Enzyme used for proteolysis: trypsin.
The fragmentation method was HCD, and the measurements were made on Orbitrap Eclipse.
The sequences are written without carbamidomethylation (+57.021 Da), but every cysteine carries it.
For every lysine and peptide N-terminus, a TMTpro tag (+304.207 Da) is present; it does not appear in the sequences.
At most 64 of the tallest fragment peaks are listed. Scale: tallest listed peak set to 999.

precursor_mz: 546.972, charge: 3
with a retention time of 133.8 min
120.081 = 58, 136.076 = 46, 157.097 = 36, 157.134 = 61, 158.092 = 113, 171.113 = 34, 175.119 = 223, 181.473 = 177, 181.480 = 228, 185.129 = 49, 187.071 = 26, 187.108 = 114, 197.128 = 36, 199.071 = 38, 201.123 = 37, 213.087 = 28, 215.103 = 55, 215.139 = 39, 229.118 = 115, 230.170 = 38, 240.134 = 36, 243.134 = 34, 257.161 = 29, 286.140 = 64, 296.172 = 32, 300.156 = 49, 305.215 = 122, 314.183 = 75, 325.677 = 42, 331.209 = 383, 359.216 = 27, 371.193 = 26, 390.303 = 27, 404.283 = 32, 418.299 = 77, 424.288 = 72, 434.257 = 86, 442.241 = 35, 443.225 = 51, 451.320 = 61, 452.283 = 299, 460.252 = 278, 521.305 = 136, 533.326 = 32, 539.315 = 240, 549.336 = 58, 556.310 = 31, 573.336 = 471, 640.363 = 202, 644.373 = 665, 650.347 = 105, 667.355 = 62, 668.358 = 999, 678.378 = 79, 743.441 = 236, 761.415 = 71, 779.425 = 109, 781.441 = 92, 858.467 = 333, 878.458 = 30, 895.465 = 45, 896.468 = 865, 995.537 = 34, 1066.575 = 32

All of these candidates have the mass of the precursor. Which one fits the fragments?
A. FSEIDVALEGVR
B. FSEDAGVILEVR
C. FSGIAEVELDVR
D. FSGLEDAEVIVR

(A)

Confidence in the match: 99%
Peaks accounted for: 668.358: b3+; 896.468: b5+; 644.373: y6+; 573.336: y5+; 331.209: y3+; 858.467: y8+; 452.283: b1+; 460.252: y4+; 539.315: b2+; 743.441: y7+; 175.119: y1+; 640.363: a3+; 521.305: b2-H2O+; 305.215: whole tag; 229.118: int. ID; 187.108: int. DV-CO; 158.092: y1-NH3+; 650.347: b3-H2O+; 781.441: b4+; 314.183: y3-NH3+; 424.288: a1+; 286.140: int. DVA; 157.134: int. AL-CO; 120.081: Imm-F; 215.103: int. DV; 443.225: y4-NH3+; 185.129: int. AL; 300.156: int. LEG; 215.139: int. EI-CO; 201.123: int. ID-CO; 157.097: int. GV; 442.241: y4-H2O+; 995.537: b6+; 243.134: int. EI; 171.113: int. VA; 1066.575: b7+; 556.310: y5-NH3+; 878.458: b5-H2O+; 257.161: y2-NH3+; 371.193: int. ALEG; 187.071: int. EG